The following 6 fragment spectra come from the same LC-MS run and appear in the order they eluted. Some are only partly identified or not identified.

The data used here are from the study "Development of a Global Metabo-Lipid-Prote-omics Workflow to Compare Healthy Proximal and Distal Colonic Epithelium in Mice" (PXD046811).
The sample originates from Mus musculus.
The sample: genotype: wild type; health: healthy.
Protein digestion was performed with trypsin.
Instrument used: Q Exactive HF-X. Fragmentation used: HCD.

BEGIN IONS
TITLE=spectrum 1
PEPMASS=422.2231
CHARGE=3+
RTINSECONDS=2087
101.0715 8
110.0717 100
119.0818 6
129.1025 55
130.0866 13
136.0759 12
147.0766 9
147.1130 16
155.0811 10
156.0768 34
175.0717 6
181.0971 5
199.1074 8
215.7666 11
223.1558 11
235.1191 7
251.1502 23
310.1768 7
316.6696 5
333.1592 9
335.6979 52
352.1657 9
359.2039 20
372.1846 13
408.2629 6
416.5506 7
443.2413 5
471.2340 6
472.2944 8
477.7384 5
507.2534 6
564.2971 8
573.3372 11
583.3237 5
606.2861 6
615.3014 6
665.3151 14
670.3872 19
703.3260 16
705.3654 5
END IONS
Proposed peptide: HPVGSHQVPGLH
Conf.: 0.60
Identified fragments:
101.07: imm. Q
110.07: imm. H
156.08: y1
235.12: b2
251.15: y2-H2O
372.18: b7++
416.55: parent-NH3+++
564.30: y11++
615.30: b6

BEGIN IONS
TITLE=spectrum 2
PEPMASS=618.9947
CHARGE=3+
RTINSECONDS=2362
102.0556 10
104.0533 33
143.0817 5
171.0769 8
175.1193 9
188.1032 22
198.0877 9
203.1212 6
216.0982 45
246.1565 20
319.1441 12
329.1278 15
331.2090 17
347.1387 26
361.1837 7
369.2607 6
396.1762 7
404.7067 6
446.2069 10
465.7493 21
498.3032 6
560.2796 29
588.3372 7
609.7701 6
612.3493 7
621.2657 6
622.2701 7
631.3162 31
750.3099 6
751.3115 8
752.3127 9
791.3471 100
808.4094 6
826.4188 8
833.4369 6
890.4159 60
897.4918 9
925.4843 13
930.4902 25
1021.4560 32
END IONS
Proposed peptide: TQGR[+14.0157]GGPASVPSASPGTSVK
Conf.: 0.35
Identified fragments:
404.71: b9-H2O++
465.75: y10++
588.34: y6
808.41: b9-H2O
826.42: b9
833.44: y9
897.49: a10
925.48: b10
930.49: y10

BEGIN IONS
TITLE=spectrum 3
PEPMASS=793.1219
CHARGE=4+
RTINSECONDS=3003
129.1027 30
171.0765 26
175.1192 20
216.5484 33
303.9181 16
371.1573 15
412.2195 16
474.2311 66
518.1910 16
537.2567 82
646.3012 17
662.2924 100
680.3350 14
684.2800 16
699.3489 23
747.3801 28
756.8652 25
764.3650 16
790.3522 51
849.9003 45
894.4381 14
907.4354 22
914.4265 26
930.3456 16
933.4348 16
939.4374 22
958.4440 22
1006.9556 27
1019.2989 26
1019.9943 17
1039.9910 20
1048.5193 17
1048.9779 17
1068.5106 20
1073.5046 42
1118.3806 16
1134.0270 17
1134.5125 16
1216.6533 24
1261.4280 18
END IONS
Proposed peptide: GGAGPP[+15.9949]GPEGGKGPAGPP[+15.9949]GPP[+15.9949]GASGSP[+15.9949]GLQGMP[+15.9949]GER
Conf.: 0.30
Identified fragments:
171.08: P[+15.9949]G internal
175.12: y1
412.22: P[+15.9949]GLQ internal
474.23: y4
537.26: y10++
662.29: y6
764.37: b19++
790.35: y7
933.43: b23++
1048.98: b26++
1073.50: y10
1134.03: b28++

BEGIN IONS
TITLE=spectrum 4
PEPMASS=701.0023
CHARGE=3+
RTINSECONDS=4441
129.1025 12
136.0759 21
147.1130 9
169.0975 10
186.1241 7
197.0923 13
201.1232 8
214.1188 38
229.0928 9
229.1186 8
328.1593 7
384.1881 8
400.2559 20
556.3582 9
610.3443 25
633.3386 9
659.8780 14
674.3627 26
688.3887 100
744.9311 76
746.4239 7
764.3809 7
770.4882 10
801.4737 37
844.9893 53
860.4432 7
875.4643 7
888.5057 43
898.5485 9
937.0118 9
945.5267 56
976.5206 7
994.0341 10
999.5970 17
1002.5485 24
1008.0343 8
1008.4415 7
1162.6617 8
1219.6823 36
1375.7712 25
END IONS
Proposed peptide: KNPGVGN[+0.9840]GDDEAAELMQQVK
Conf.: 0.45
Not ruled out: KN[+0.9840]PGVGNGDDEAAELMQQVK (0.10)
These differ only in where the modification sits.
Identified fragments, taking the likeliest candidate:
129.10: y1-H2O
147.11: y1
633.34: y5
746.42: y6
875.46: y7

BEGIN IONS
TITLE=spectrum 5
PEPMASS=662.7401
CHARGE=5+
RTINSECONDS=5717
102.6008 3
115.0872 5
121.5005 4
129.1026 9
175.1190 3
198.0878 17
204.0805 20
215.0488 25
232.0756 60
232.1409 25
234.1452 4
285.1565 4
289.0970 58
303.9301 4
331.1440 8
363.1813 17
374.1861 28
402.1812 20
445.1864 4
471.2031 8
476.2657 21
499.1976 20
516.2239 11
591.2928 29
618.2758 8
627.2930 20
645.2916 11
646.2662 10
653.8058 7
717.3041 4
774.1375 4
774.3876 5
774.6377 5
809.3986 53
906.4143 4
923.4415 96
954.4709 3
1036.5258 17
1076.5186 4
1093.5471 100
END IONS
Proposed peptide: none found

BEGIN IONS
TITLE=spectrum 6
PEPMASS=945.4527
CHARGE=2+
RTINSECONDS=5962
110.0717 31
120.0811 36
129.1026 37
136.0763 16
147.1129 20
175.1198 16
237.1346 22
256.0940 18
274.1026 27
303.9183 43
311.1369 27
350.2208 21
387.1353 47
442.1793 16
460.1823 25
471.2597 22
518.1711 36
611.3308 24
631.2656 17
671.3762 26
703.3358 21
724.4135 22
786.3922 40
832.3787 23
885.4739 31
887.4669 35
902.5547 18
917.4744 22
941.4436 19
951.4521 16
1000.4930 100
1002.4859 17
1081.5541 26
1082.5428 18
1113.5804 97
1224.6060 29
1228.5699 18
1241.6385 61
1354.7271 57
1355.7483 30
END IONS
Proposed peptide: EGSMMLQIDVDTVN[-17.0265]GGLK
Conf.: 0.70
Identified fragments:
129.10: y1-H2O
147.11: y1
256.09: b3-H2O
274.10: b3
311.14: VN[-17.0265]GG internal
387.14: b4-H2O
471.26: y5
518.17: b5-H2O
631.27: b6-H2O
671.38: y7
786.39: y8
885.47: y9
1000.49: y10
1113.58: y11
1224.61: y12-NH3
1241.64: y12
1354.73: y13